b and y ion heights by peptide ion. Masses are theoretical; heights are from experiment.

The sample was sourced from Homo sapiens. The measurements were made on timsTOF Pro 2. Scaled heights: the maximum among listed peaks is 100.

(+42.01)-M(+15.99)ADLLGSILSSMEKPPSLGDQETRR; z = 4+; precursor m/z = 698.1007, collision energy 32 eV
431.212:90.5 y7^2
487.754:88.5 y8^2
489.201:50.7 b4
531.270:89.2 y9^2
579.797:63.5 y10^2
659.307:93.3 b6
689.369:78.4 y5
746.339:68.3 b7
859.423:64.2 b8
861.417:90.5 y7
864.931:27.0 b16^2
865.928:84.5 y15^2
908.447:15.5 b17^2
909.444:80.4 y16^2
964.989:58.8 b18^2
965.986:100.0 y17^2
974.501:43.2 y8
1061.533:30.4 y9
1158.586:62.2 y10
1255.639:47.3 y11
1277.612:27.0 b12

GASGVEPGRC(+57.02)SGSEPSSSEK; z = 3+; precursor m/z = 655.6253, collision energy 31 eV
273.119:70.2 b4
501.230:55.0 b6
537.251:72.5 y5
634.304:32.8 y6
732.823:16.0 y14^2
797.344:100.0 y15^2
846.878:95.4 y16^2
875.389:55.0 y17^2
918.905:14.5 y18^2

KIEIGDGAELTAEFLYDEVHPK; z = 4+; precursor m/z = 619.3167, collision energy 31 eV
371.229:32.4 b3
381.224:37.1 y3
444.217:53.0 y7^2
457.235:47.4 b9^2
484.313:36.6 b4
513.777:49.8 b10^2
541.334:28.6 b5
574.293:54.0 y9^2
609.336:9.9 y5
638.814:60.1 y10^2
656.361:44.6 b6
674.333:100.0 y11^2
713.383:30.1 b7
724.362:93.4 y6
724.856:48.8 y12^2
781.398:39.9 y13^2
784.420:41.3 b8
881.438:29.1 y15^2
887.426:41.8 y7
913.463:16.4 b9
933.462:29.1 b17^2
1000.510:29.6 y8
1026.547:15.0 b10
1047.517:36.2 b19^2
1127.594:21.1 b11
1147.578:36.2 y9
1276.621:37.5 y10
1347.658:28.2 y11

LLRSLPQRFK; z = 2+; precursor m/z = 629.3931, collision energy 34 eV
383.277:62.0 b3
470.309:65.9 b4
583.393:23.3 b5
675.394:100.0 y5
808.504:57.4 b7
875.510:84.5 y7
1111.673:51.2 b9

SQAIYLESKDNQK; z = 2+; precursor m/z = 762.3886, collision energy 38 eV
287.135:15.9 b3
389.214:70.4 y3
400.219:24.8 b4
504.241:26.2 y4
563.282:100.0 b5
632.336:55.9 y5
676.366:45.5 b6
719.368:49.7 y6
805.409:37.9 b7
848.411:45.5 y7
892.441:26.2 b8
961.495:46.2 y8
1020.536:45.5 b9
1124.558:56.5 y9
1249.606:36.5 b11
1308.679:38.6 y11

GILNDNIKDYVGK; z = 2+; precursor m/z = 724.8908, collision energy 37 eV
284.197:100.0 b3
303.203:53.9 y3
398.240:90.0 b4
466.266:30.0 y4
513.267:80.0 b5
581.293:60.0 y5
627.310:76.2 b6
709.388:64.6 y6
822.472:71.5 y7
868.489:40.8 b8
936.515:78.5 y8
983.516:60.8 b9
1051.542:39.2 y9
1165.585:16.9 y10
1245.647:80.0 b11
1278.669:60.8 y11

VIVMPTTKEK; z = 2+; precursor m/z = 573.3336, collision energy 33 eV
213.160:62.7 b2
312.228:45.6 b3
404.250:53.9 y3
505.298:79.3 y4
606.346:43.2 y5
703.398:85.2 y6
834.439:100.0 y7
933.507:40.2 y8
999.554:43.2 b9
1046.591:42.6 y9

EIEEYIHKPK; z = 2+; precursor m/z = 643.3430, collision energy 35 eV
501.219:45.1 b4
509.319:26.0 y4
622.404:35.9 y5
785.467:100.0 y6
914.509:45.8 y7
1042.520:70.4 b8
1043.552:31.0 y8
1156.636:45.8 y9

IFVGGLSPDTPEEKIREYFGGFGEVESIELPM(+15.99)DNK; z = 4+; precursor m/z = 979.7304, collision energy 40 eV
261.160:49.0 b2
360.228:64.3 b3
587.355:75.5 b6
620.271:80.8 y5
733.355:100.0 y6
812.382:68.2 y14^2
862.398:64.9 y7
975.482:26.5 y8
1016.523:48.3 b18^2
1062.514:39.1 y9
1084.567:77.5 b11
1088.991:61.6 y19^2
1147.079:80.8 b21^2
1191.556:37.7 y10
1363.179:19.2 b25^2

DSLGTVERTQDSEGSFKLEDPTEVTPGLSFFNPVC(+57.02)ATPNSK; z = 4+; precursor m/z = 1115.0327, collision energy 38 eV
445.241:58.5 y4
487.242:67.3 y9^2
544.264:29.3 y10^2
544.273:49.8 b10^2
546.288:34.2 y5
617.325:9.8 y6
617.798:100.0 y11^2
777.356:21.0 y7
868.427:48.8 y16^2
968.485:69.3 y18^2
973.477:29.8 y9
1087.520:64.4 y10
1087.538:22.9 b10
1098.009:41.0 b20^2
1132.057:58.5 y21^2
1146.535:20.5 b21^2
1234.589:55.6 y11
1311.114:21.0 b24^2
1361.638:28.8 b25^2
1381.657:11.2 y12

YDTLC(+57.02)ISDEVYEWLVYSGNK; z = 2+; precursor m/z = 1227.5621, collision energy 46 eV
318.177:59.7 y3
380.145:86.9 b3
405.209:77.2 y4
568.273:75.4 y5
653.260:11.4 b5
667.341:100.0 y6
766.344:60.5 b6
780.425:90.3 y7
853.376:36.8 b7
966.504:91.2 y8
968.403:67.5 b8
1095.547:45.6 y9
1097.446:9.6 b9
1258.610:7.9 y10
1359.577:60.5 b11
1488.620:62.3 b12

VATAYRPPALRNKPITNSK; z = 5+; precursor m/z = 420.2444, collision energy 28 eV
234.145:78.7 y2
449.235:89.4 y4
562.320:94.2 y5
659.372:100.0 y6
718.423:94.2 y13^2
719.917:18.0 b13^2

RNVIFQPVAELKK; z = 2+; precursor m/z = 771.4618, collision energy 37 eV
275.208:100.0 y2
483.304:23.7 b4
588.372:70.2 y5
630.372:54.2 b5
758.431:64.9 b6
784.493:46.6 y7
912.551:63.4 y8
954.552:56.5 b8
1025.589:48.1 b9
1154.632:43.5 b10
1267.716:45.0 b11

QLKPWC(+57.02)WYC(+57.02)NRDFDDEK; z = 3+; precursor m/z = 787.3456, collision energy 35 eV
276.155:78.3 y2
327.192:5.6 b5^2
391.182:77.6 y3
653.278:42.8 y5
653.377:71.4 b5
661.794:77.0 b9^2
854.330:78.3 y12^2
854.380:57.8 b12^2
924.406:32.9 y7
947.370:55.3 y13^2
985.427:52.2 b14^2
995.896:82.0 y14^2
1042.941:100.0 b15^2
1059.943:28.0 y15^2
1107.462:13.7 b16^2
1116.485:42.8 y16^2
1198.479:31.1 y9
1361.543:19.9 y10